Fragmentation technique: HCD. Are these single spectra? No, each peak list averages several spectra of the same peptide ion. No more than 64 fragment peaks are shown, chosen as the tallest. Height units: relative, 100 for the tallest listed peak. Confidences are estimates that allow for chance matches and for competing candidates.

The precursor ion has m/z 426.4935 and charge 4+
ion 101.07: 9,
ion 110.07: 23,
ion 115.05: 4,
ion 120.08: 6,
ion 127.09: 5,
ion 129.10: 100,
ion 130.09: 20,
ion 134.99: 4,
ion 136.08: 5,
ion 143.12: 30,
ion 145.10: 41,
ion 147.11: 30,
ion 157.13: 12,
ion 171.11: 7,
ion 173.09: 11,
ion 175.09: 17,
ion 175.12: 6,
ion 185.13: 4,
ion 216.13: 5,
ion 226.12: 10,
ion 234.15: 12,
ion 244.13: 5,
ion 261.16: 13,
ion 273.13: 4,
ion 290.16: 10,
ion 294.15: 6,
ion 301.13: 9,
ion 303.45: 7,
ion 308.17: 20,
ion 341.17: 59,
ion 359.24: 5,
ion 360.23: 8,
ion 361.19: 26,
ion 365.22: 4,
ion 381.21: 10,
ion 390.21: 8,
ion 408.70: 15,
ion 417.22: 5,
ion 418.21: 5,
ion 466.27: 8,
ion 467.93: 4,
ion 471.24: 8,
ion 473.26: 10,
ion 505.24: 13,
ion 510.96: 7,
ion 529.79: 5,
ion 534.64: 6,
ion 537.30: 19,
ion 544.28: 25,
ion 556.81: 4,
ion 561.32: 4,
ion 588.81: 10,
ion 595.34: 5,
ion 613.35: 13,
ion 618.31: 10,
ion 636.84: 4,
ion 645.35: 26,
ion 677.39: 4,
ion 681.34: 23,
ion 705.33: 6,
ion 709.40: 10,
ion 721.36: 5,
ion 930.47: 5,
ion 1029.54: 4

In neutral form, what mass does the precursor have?
The neutral mass is 1701.945 Da, from (m/z − 1.00728) × 4.

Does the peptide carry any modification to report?
Yes, it has oxidation on M7.

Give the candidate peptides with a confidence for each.
1. TALKLGM(ox)DRDIIVNK: secure, 99%

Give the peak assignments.
129.10 is y1-H2O | 130.09 is y1-NH3 | 145.10 is a2 | 147.11 is y1 | 173.09 is b2 | 244.13 is y2-NH3 | 261.16 is y2 | 360.23 is y3 | 510.96 is y13^3+ | 534.64 is y14^3+ | 556.81 is y10-CH4SO^2+ | 588.81 is y10^2+ | 613.35 is y11-CH4SO^2+ | 636.84 is y11-NH3^2+ | 645.35 is y11^2+ | 677.39 is y12-CH4SO^2+ | 709.40 is y12^2+

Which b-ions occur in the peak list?
b2.

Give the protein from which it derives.
Periplasmic oligopeptide-binding protein OppA (oppA, P23843), residues 317 to 331.

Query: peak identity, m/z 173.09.
Ion: b2. m/z: 173.09. Corresponds to the first 2 residues (TA), charge 1+.